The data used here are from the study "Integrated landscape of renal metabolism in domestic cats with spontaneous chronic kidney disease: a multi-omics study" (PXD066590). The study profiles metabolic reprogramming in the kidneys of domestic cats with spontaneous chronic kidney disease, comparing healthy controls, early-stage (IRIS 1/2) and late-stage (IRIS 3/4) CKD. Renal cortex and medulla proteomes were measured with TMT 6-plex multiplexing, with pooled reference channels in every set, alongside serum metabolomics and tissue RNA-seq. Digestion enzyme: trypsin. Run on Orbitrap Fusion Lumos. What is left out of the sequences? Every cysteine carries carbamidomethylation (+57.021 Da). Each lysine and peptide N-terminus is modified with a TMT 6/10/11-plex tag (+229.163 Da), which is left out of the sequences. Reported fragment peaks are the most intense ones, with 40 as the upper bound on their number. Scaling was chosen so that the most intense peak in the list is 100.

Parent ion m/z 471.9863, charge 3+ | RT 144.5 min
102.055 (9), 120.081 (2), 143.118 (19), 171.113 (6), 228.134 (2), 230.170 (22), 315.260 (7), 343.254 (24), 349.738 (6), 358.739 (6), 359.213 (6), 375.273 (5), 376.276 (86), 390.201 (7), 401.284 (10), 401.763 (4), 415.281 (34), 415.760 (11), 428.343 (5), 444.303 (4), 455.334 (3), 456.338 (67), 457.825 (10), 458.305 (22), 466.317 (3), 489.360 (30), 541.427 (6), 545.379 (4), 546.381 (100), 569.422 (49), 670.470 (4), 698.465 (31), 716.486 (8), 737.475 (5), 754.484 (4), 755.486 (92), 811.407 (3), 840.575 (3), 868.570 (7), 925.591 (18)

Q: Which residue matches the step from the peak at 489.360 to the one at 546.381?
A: The interval measures 57.021 and matches glycine (G), residue mass 57.021.

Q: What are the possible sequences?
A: LLIEGLGLK
How sure: firm, 99%

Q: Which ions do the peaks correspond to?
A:
102.06 → immonium E
143.12 → internal GL-CO
171.11 → internal GL
228.13 → internal GLG
230.17 → intact tag
315.26 → a1
343.25 → b1
376.28 → y1
428.34 → a2
456.34 → b2
489.36 → y2
541.43 → a3
546.38 → y3
569.42 → b3
670.47 → a4
698.47 → b4
716.49 → y5
737.48 → b5-H2O
755.49 → b5
840.58 → a6
868.57 → b6
925.59 → b7

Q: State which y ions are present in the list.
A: y1, y2, y3 and y5.

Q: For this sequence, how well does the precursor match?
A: Against the calculated m/z of 471.9864, the error is -0.1 ppm.

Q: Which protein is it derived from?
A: Alpha-methylacyl-CoA racemase (SLC45A2, A0ABI7Y157), residues 243 to 251.